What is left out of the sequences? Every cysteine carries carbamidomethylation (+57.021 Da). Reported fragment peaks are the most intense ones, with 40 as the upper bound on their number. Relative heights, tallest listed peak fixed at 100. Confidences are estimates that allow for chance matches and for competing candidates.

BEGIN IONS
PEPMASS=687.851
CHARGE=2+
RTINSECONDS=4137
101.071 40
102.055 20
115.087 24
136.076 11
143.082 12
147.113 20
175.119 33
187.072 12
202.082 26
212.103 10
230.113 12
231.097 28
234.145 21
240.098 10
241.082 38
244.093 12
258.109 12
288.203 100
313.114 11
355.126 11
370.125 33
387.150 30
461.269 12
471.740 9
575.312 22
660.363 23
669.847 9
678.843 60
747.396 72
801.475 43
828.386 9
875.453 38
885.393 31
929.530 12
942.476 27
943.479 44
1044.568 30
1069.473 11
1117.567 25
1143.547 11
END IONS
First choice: QEELQSSVADLR (confidence 0.99)
PTMs: none
Calculated monoisotopic mass: 1373.6787 Da
Intensity explained: 56%
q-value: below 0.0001
Protein: Nesprin-2 (Syne2, Q6ZWQ0)
Species: Mus musculus
Assigned peaks:
  101.071 a1
  102.055 immonium E
  175.119 y1
  187.072 internal AD
  230.113 a2
  240.098 b2-18
  241.082 b2-17
  258.109 b2
  288.203 y2
  370.125 b3-17
  387.150 b3
  660.363 y6
  678.843 precursor-18^2
  747.396 y7
  875.453 y8
  1069.473 b10-18
  1117.567 y10

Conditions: Organism(s): Mus musculus. Ten commonly used mouse syngeneic tumor models were characterised by proteomics, alongside genomics and transcriptomics, to compare them with human tumors for immuno-oncology model selection. Cells grown in vitro and tumors grown in immunocompetent strain-matched mice were split into membrane-enriched and soluble fractions. These runs are membrane fractions, one per model. Experimental condition: strain: LLCsr; tumor type: lung cancer; extract: membrane-enriched fraction. The peptides come from proteins digested with trypsin. How were the spectra acquired? On Q Exactive, using HCD.